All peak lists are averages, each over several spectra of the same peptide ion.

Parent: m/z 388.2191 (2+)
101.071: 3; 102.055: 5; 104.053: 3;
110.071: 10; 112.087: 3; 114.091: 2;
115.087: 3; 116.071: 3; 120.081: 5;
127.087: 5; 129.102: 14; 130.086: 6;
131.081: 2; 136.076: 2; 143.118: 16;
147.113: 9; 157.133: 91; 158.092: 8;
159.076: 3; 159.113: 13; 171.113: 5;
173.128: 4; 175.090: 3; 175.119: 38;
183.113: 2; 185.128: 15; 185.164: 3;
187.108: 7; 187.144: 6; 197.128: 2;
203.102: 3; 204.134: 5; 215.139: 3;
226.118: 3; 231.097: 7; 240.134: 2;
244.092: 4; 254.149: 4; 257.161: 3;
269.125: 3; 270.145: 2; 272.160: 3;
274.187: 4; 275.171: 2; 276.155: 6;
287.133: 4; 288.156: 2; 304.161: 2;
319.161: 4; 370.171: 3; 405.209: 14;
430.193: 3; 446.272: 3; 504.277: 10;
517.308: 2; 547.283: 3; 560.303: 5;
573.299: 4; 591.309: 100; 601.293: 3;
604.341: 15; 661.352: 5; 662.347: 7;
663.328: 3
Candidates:
1. AISVTER - 0.98
Calculated monoisotopic mass: 774.4236 Da; Explained intensity: 63%; Bond coverage: 5 of 6
Peak labels: immonium E 102.055, immonium R-NH3 112.087, a2 157.133, y1-NH3 158.092, int SV-CO 159.113, y1 175.119, b2 185.128, int SV 187.108, int TE-CO 203.102, int TE 231.097, b3-H2O 254.149, int SVT-H2O 270.145, b3 272.160, y2-NH3 287.133, int SVT 288.156, y2 304.161, y3 405.209, y4 504.277, y5-H2O 573.299, y5 591.309

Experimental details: Biological source: Escherichia coli. Which fragmentation method? HCD.